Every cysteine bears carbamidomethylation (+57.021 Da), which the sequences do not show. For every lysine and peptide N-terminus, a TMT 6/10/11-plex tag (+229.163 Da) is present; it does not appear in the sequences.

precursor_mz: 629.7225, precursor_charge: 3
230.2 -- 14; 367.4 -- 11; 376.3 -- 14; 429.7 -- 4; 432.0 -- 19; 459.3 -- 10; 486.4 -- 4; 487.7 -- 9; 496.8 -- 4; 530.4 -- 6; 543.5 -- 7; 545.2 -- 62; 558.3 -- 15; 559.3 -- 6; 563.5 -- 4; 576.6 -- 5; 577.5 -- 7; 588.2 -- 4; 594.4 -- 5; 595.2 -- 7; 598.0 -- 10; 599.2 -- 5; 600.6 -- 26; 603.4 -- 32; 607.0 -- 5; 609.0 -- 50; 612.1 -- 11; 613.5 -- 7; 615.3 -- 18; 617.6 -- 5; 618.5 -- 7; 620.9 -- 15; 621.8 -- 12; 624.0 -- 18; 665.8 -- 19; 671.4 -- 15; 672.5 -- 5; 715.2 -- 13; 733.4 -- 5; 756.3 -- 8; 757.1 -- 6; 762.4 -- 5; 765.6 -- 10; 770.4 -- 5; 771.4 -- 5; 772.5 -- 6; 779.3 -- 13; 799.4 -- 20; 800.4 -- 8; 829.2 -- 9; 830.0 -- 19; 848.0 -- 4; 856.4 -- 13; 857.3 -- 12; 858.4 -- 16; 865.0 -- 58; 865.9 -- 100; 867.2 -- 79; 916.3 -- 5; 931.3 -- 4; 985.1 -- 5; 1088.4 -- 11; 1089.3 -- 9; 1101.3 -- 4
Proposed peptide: TQVLQPEEKK
Match confidence: confident
Alternatives: -
Mods: only the fixed ones
Chemical formula: C76[13C]12H150N17[15N]3O24
Calculated mass: 1886.1445 Da
Backbone bonds with an ion: 8 of 9
From protein: Mitochondrial inner membrane m-AAA protease component AFG3L2 (AFG3L2, Q9Y4W6)
Location: 560-569
Species: Homo sapiens
Precursor neutral mass: 1886.146 Da
Annotated peaks:
230.2 -- 14 [b2²⁺]; 367.4 -- 11 [y2²⁺]; 376.3 -- 14 [y1]; 429.7 -- 4 [n/a]; 432.0 -- 19 [y3²⁺]; 459.3 -- 10 [b2]; 486.4 -- 4 [n/a]; 487.7 -- 9 [n/a]; 496.8 -- 4 [n/a]; 530.4 -- 6 [a3]; 543.5 -- 7 [n/a]; 545.2 -- 62 [y5²⁺]; 558.3 -- 15 [b3]; 559.3 -- 6 [b3 M+1]; 563.5 -- 4 [n/a]; 576.6 -- 5 [n/a]; 577.5 -- 7 [n/a]; 588.2 -- 4 [n/a]; 594.4 -- 5 [n/a]; 595.2 -- 7 [n/a]; 598.0 -- 10 [n/a]; 599.2 -- 5 [n/a]; 600.6 -- 26 [n/a]; 603.4 -- 32 [n/a]; 607.0 -- 5 [n/a]; 609.0 -- 50 [y6²⁺]; 612.1 -- 11 [n/a]; 613.5 -- 7 [n/a]; 615.3 -- 18 [n/a]; 617.6 -- 5 [n/a]; 618.5 -- 7 [n/a]; 620.9 -- 15 [n/a]; 621.8 -- 12 [n/a]; 624.0 -- 18 [parent-H2O³⁺]; 665.8 -- 19 [y7²⁺]; 671.4 -- 15 [b4]; 672.5 -- 5 [b4 M+1]; 715.2 -- 13 [y8²⁺]; 733.4 -- 5 [y2]; 756.3 -- 8 [b9²⁺]; 757.1 -- 6 [n/a]; 762.4 -- 5 [n/a]; 765.6 -- 10 [n/a]; 770.4 -- 5 [n/a]; 771.4 -- 5 [n/a]; 772.5 -- 6 [n/a]; 779.3 -- 13 [y9²⁺]; 799.4 -- 20 [b5]; 800.4 -- 8 [b5 M+1]; 829.2 -- 9 [n/a]; 830.0 -- 19 [n/a]; 848.0 -- 4 [n/a]; 856.4 -- 13 [n/a]; 857.3 -- 12 [n/a]; 858.4 -- 16 [n/a]; 865.0 -- 58 [n/a]; 865.9 -- 100 [n/a]; 867.2 -- 79 [n/a]; 916.3 -- 5 [n/a]; 931.3 -- 4 [n/a]; 985.1 -- 5 [n/a]; 1088.4 -- 11 [n/a]; 1089.3 -- 9 [n/a]; 1101.3 -- 4 [n/a]

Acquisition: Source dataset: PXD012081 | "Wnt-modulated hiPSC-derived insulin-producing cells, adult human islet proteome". Biological source: Homo sapiens. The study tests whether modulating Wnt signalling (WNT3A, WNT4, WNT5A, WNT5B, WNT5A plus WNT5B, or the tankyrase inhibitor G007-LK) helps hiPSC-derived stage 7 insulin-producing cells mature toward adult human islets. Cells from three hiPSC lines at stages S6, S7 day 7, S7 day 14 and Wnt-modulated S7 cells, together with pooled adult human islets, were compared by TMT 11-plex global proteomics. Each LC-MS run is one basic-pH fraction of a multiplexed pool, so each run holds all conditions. The sample: run type: fraction series; material: hiPSC-derived pancreatic endocrine cells and adult pancreatic islets (mixed in TMT pool); extract: basic pH reversed-phase peptide fraction. The sample was digested using trypsin. Spectra were recorded on Orbitrap Fusion using CID fragmentation. Fragments were measured at unit resolution, so match them within 0.5 m/z.